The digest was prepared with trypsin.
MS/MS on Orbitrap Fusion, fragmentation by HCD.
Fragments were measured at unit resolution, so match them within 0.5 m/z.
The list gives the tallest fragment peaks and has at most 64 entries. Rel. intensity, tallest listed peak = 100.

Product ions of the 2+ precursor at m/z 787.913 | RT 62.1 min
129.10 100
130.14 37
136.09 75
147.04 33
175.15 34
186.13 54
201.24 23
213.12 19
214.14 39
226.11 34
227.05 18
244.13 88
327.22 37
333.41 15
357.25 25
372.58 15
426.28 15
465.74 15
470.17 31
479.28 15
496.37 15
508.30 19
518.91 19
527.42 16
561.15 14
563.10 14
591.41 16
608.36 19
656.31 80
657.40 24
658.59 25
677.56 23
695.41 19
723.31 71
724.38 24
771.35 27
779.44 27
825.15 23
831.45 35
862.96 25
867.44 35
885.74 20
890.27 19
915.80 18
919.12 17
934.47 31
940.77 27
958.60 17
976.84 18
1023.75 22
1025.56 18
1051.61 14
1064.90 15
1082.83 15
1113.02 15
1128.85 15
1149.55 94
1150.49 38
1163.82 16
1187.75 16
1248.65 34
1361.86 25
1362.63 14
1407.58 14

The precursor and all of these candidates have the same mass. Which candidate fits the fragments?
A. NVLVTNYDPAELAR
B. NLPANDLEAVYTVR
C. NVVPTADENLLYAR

Answer: A

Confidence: 99%
Peak annotations: 136.09 is imm. Y, 175.15 is y_1, 186.13 is a_2, 214.14 is b_2, 327.22 is b_3, 426.28 is b_4, 527.42 is b_5, 656.31 is y_6, 657.40 is y_6 isotope, 771.35 is y_7, 934.47 is y_8, 1149.55 is y_10, 1150.49 is y_10 isotope, 1248.65 is y_11, 1361.86 is y_12